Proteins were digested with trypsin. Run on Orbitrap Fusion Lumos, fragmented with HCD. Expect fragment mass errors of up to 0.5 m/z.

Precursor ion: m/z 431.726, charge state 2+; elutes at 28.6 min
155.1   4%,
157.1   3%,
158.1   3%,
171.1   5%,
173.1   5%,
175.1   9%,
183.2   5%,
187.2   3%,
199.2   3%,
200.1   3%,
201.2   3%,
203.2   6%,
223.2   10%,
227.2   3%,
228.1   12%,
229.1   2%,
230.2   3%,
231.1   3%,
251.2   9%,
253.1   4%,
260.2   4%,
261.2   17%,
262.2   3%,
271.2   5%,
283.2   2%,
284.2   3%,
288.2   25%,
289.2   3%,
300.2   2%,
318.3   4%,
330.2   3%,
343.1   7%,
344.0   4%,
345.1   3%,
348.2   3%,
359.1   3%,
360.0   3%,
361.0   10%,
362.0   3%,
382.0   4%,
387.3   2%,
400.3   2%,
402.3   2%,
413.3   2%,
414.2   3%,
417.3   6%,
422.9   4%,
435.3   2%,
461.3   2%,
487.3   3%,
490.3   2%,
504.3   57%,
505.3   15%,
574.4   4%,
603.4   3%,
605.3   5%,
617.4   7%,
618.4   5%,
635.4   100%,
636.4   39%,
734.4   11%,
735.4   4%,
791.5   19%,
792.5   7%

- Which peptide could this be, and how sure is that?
  AGVMSEIR
Confidence: 0.99

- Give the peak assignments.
  635.4 → y(5)
504.3 → y(4)
636.4 → y(5) isotope
288.2 → y(2)
791.5 → y(7)
505.3 → y(4) isotope
228.1 → b(3)
734.4 → y(6)
175.1 → y(1)
792.5 → y(7) isotope
617.4 → y(5)-18
417.3 → y(3)
271.2 → y(2)-17
735.4 → y(6) isotope
487.3 → y(4)-17
400.3 → y(3)-17

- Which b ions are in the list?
  b3.

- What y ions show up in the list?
  y1, y2, y3, y4, y5, y6 and y7.

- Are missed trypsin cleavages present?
  No.